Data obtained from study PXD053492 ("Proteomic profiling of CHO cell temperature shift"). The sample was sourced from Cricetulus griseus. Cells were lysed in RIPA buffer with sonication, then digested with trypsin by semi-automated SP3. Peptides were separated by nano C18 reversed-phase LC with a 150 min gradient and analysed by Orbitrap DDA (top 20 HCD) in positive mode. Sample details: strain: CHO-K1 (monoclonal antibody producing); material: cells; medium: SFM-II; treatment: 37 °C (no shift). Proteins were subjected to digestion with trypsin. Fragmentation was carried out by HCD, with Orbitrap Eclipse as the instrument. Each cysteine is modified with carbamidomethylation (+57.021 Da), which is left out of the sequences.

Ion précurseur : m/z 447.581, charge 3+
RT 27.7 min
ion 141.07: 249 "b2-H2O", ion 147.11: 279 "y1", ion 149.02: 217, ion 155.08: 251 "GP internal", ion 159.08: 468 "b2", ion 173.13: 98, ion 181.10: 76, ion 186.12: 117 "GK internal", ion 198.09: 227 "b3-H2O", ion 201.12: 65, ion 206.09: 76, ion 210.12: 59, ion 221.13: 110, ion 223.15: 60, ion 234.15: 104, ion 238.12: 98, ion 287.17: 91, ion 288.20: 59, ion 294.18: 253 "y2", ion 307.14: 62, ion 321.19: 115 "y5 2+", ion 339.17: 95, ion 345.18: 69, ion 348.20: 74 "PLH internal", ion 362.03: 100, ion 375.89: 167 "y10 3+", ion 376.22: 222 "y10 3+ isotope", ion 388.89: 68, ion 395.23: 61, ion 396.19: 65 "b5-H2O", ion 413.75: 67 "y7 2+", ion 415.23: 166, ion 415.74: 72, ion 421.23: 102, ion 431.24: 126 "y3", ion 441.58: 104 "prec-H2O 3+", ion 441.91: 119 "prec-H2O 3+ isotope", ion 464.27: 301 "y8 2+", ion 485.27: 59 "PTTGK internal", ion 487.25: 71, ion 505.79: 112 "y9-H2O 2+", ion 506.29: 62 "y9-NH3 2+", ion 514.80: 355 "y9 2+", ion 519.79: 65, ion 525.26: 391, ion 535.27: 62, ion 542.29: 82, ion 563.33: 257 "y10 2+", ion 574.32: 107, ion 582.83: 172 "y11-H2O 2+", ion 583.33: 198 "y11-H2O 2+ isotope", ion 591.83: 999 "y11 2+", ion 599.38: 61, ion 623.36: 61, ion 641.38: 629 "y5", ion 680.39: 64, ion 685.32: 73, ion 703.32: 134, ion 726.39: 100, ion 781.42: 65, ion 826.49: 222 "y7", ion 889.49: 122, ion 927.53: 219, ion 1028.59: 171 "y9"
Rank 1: GTGPTTGKPLHFK, probability 0.99
Elemental formula: C61H97N17O17
Theoretical neutral mass: 1339.7248 Da
Matched intensity: 64%
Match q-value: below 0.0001
Further peaks fit a co-eluting peptide: SKAEAESLYQSK, charge 3, m/z 447.56; its peaks: y2 234.15, b3 287.17, b5 487.25, y4 525.26, b7 703.32